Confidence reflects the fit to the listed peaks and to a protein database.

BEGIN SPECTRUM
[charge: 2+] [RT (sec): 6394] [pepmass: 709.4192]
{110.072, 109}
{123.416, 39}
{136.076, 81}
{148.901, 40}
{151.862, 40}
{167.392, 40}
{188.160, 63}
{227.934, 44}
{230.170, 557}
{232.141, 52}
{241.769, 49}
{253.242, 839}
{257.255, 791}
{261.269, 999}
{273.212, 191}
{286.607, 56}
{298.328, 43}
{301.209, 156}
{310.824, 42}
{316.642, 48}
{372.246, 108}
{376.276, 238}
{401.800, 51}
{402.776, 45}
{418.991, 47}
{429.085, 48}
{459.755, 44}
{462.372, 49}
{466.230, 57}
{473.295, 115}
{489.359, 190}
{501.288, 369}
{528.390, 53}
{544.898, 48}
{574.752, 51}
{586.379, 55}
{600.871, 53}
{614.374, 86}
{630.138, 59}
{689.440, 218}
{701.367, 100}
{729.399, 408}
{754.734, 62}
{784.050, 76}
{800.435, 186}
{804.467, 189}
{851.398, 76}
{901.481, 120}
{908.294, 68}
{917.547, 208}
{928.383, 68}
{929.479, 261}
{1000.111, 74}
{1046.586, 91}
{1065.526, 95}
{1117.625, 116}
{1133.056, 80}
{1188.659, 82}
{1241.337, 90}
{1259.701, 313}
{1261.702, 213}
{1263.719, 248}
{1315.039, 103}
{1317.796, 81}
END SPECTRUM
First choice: [TMT6plex]-AAEIDAEIK[TMT6plex] (confident)
Molecular formula: C57[13C]8H110N12[15N]2O20
Precursor error: +0.6 ppm
Matched intensity: 40%
Backbone bonds with an ion: 8 of 8
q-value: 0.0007
Observed mass: 1416.824 Da
Annotated peaks: y1 = 376.276, y2 = 489.359, y4 = 689.440, y5 = 804.467, y6 = 917.547, y7 = 1046.586, y8 = 1117.625, b1 = 301.209, b2 = 372.246, b3 = 501.288, b4 = 614.374, b5 = 729.399, b6 = 800.435, b7 = 929.479, a1 = 273.212, a3 = 473.295, a4 = 586.379, a7 = 901.481, cleaved tag = 230.170

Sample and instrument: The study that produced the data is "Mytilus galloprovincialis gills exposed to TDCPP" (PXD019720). The sample comes from Mytilus galloprovincialis. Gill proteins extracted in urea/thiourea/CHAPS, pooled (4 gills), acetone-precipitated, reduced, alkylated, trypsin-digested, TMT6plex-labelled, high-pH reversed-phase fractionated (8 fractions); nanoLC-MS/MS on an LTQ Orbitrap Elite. The sample: run type: fraction series; material: gills; mixed conditions: control, solvent control (acetone) and TDCPP 10 µg/L at 7 and 28 days; extract: high pH reversed-phase peptide fraction; fraction: fraction 1. The peptides result from digestion with trypsin. Acquisition was done on LTQ Orbitrap Elite.